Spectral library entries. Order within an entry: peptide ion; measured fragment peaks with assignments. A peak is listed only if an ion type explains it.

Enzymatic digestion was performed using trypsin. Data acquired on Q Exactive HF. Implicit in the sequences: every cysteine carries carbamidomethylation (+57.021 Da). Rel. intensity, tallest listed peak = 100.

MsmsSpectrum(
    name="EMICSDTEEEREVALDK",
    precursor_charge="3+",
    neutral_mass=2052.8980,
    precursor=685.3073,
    ions={147.113: (58, "y(1)"), 201.123: (19, "internal EV-CO"), 211.108: (11, "internal EV-H2O"), 220.075: (15, "internal CS-CO"), 229.117: (16, "internal EV"), 233.095: (94, "a(2)"), 243.080: (18, "b(2)-H2O"), 244.129: (11, "y(2)-H2O"), 248.070: (15, "internal CS"), 261.090: (64, "b(2)"), 262.139: (89, "y(2)"), 274.121: (15, "internal IC"), 363.097: (16, "internal CSD"), 375.223: (31, "y(3)"), 446.260: (31, "y(4)"), 659.827: (46, "y(11)²⁺"), 717.340: (27, "y(12)²⁺"), 760.856: (86, "y(13)²⁺"), 831.866: (15, "y(14)-H2O²⁺"), 832.359: (18, "y(14)-NH3²⁺"), 840.871: (100, "y(14)²⁺"), 897.410: (24, "y(15)²⁺"), 1088.560: (14, "y(9)"), 1520.707: (12, "y(13)")}
)
Conf.: confident, 99%

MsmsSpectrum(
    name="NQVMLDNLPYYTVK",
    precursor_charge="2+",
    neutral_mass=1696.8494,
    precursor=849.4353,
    ions={129.102: (23, "y(1)-H2O"), 130.086: (11, "y(1)-NH3"), 136.076: (52, "Y immonium"), 147.112: (29, "y(1)"), 226.082: (30, "b(2)-NH3"), 243.108: (100, "b(2)"), 325.150: (16, "b(3)-NH3"), 342.176: (58, "b(3)"), 343.159: (8, "internal LDN"), 347.229: (13, "y(3)"), 510.294: (13, "y(4)"), 525.232: (14, "internal PYYT"), 770.408: (52, "y(6)"), 997.519: (11, "y(8)"), 1112.568: (14, "y(9)"), 1225.631: (10, "y(10)"), 1356.689: (14, "y(11)")}
)
Conf.: confident, 99%